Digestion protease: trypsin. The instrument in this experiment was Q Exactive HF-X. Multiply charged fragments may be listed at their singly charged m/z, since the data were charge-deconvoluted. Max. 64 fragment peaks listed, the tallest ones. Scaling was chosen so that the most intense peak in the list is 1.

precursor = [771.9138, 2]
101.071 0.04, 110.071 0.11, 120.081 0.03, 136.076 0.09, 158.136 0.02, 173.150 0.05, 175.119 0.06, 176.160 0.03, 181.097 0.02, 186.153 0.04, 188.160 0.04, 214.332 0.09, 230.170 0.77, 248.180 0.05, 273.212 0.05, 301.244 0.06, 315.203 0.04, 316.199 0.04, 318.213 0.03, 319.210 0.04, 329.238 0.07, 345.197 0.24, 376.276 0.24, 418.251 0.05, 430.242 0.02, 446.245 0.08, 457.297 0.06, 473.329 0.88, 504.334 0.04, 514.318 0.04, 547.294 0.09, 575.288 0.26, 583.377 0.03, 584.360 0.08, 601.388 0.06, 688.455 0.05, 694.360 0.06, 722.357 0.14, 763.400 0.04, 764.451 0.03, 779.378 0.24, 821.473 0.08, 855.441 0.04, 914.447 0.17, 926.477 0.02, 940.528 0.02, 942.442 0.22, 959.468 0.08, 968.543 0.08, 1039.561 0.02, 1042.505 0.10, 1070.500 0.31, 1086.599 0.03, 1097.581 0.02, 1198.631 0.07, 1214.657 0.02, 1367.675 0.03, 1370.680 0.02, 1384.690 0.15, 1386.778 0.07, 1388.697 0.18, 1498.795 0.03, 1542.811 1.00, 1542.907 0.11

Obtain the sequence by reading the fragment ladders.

Since the precursor at m/z 771.9138 has charge 2+, its neutral mass is 1541.813 Da.

The y series goes from the C-terminus, and its starting value is water plus a proton (19.018):
y1 376.276: +357.258 = K(+229.16)
y2 473.329: +97.053 = P
y3 601.388: +128.059 = Q
y4 764.451: +163.063 = Y
y5 821.473: +57.022 = G
y6 968.543: +147.070 = F
y7 1097.581: +129.038 = E
y8 1198.631: +101.050 = T
Taking the last y ion from MH+ leaves 344.19 = D with the terminal +229.16

b ladder, read from the N-terminal end, beginning with a proton (1.007):
b1 345.197: +344.190 = D with the terminal +229.16
b2 446.245: +101.048 = T
b3 575.288: +129.043 = E
b4 722.357: +147.069 = F
b5 779.378: +57.021 = G
b6 942.442: +163.064 = Y
b7 1070.500: +128.058 = Q
Step from the final b ion to the whole peptide (MH+ - H2O): 454.31 = maybe K(+229.16) + P; order not shown

The peptide comes out as [TMT6plex]-DTEFGYQPK[TMT6plex], calculated mass 1541.813 Da.

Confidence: very high, 99%
Explained peaks:
376.276,y_1
473.329,y_2
601.388,y_3
764.451,y_4
821.473,y_5
968.543,y_6
1097.581,y_7
1198.631,y_8
345.197,b_1
446.245,b_2
575.288,b_3
722.357,b_4
779.378,b_5
942.442,b_6
1070.500,b_7
583.377,y_3-H2O
584.360,y_3-NH3
418.251,a_2
547.294,a_3
694.360,a_4
914.447,a_6
1042.505,a_7
763.400,p-NH3²⁺
101.071,imm. Q
120.081,imm. F
136.076,imm. Y
230.170,intact tag